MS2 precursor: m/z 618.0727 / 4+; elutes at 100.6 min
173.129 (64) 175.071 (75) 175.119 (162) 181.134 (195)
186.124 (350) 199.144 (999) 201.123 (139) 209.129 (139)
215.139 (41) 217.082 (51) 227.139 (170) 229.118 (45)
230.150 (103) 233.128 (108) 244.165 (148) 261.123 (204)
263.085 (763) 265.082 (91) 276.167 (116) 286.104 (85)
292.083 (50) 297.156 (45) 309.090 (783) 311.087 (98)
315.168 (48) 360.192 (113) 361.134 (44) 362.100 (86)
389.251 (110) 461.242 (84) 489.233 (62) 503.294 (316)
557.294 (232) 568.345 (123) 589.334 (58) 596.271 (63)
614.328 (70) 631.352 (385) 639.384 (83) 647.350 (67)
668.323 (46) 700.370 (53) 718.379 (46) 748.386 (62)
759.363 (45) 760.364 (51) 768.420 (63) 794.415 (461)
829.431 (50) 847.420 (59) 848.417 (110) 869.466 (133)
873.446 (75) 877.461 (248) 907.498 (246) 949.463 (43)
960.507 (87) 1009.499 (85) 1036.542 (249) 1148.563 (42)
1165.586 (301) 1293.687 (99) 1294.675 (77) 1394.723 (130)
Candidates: {"[Carbamyl]-ALSSEGKPYVTKEELYQNLTR": 0.85, "anything else": 0.15}
Elemental formula: C108H173N29O37
Precursor mass error: +2.8 ppm
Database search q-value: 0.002
Source protein: Spectrin alpha chain, non-erythrocytic 1 (Sptan1, P16546)
Organism: Mus musculus
Ion assignments:
m/z 175.119: y1
m/z 186.124: y3-H2O++
m/z 276.167: y2
m/z 297.156: b3-H2O
m/z 315.168: b3
m/z 360.192: int PYV
m/z 361.134: int SSEG
m/z 389.251: y3
m/z 461.242: int PYVT
m/z 503.294: y4
m/z 589.334: int PYVTK
m/z 614.328: y5-NH3
m/z 631.352: y5
m/z 647.350: y10++
m/z 718.379: int PYVTKE
m/z 794.415: y6
m/z 829.431: b15-H2O++
m/z 877.461: y14++
m/z 907.498: y7
m/z 1036.542: y8
m/z 1148.563: y9-NH3
m/z 1165.586: y9
m/z 1293.687: y10
m/z 1394.723: y11

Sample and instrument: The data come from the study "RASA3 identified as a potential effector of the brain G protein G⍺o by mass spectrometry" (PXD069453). The sample comes from Mus musculus. Sample conditions: material: whole brain lysate immunoprecipitate; treatment: anti-Gαo IP, GTPγS; dose: 100 µM nucleotide; extract: gel plug in-gel tryptic digest. The protease used was trypsin. Analysis was carried out on Q Exactive Plus.